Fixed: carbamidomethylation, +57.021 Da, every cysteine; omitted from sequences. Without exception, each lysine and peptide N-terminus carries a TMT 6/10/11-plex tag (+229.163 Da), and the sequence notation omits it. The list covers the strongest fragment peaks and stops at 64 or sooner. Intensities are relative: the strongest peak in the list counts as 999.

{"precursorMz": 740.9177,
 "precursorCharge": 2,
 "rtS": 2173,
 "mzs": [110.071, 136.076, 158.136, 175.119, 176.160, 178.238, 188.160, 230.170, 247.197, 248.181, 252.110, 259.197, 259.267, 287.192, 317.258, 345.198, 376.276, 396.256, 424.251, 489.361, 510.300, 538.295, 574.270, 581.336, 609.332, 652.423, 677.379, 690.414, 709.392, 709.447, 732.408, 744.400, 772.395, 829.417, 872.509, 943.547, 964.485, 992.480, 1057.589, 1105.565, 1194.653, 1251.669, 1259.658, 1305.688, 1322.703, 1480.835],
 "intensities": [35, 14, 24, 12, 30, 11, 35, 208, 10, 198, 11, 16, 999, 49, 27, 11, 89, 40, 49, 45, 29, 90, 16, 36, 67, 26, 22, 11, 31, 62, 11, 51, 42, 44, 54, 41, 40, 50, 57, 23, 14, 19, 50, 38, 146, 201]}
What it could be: {"GHNAYGYLK": "confident, 99%"}
Mods: only the fixed ones; Theoretical neutral mass: 1479.8240 Da; Error: -2.1 ppm; Share of listed intensity explained: 47%; Bonds covered: 8 of 8; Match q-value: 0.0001; Protein: Peptide chain release factor 2 (prfB, P28367); Position in protein: 184-192; Observed mass: 1479.821 Da
Peak annotations: 110.071 immonium H, 136.076 immonium Y, 230.170 cleaved tag, 259.197 a1, 287.192 b1, 376.276 y1, 396.256 a2, 424.251 b2, 489.361 y2, 510.300 a3, 538.295 b3, 581.336 a4, 609.332 b4, 652.423 y3, 709.447 y4, 732.408 precursor-NH3++, 744.400 a5, 772.395 b5, 829.417 b6, 872.509 y5, 943.547 y6, 964.485 a7, 992.480 b7, 1057.589 y7, 1105.565 b8, 1194.653 y8, 1480.835 precursor

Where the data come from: The biological material was derived from Bacillus subtilis PY79. The sample: strain: PY79; material: mature spores; extract: high pH reversed-phase peptide fraction; fraction: 5. Digestion: trypsin. The spectra were recorded on Orbitrap Fusion.